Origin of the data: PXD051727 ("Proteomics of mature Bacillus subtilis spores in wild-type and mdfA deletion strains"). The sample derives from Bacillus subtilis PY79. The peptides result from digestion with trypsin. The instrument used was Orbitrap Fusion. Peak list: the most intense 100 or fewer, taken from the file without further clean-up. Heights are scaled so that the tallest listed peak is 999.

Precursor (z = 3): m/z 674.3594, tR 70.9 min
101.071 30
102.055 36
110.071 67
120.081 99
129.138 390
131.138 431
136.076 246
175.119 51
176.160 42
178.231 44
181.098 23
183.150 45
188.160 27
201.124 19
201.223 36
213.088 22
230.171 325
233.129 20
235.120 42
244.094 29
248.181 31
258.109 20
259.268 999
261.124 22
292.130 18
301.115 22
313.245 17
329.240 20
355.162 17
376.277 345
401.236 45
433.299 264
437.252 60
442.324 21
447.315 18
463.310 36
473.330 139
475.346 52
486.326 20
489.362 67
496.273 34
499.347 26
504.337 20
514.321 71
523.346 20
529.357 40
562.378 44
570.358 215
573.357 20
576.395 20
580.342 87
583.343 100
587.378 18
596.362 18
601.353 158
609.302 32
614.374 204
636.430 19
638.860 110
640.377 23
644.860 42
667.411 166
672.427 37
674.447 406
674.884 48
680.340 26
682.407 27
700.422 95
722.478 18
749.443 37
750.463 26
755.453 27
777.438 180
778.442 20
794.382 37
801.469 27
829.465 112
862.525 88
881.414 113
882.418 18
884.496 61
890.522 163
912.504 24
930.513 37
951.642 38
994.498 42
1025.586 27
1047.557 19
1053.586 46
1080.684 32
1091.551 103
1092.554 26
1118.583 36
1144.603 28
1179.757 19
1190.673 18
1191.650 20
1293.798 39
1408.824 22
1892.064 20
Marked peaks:
* 175.119 = y1
* 437.252 = y3
* 609.302 = y5
* 680.340 = y6
* 794.382 = y7
* 881.414 = y8
* 994.498 = y9
* 1091.551 = y10
* 401.236 = b2
* 514.321 = b3
* 601.353 = b4
* 700.422 = b5
* 829.465 = b6
* 930.513 = b7
* 583.343 = b4-H2O
* 682.407 = b5-H2O
* 912.504 = b7-H2O
* 486.326 = a3
* 573.357 = a4
* 672.427 = a5
* 801.469 = a6
* 244.094 = AGD internal
* 102.055 = immonium E
* 136.076 = immonium Y
* 230.171 = whole tag
* 129.138 = reporter
* 131.138 = reporter
* 882.418 = y8 isotope
* 1092.554 = y10 isotope
Rank 1: (+229.16)-GNLSVETPLSNAGDYVR
Reliability: 90%
Mods: a TMT 6/10/11-plex tag on the N-terminus
Molecular formula: C84[13C]4H142N23[15N]O30
Mass error: +6.7 ppm
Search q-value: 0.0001
From protein: Uncharacterized protein YcgI (ycgI, O31473)
Protein positions: 148-164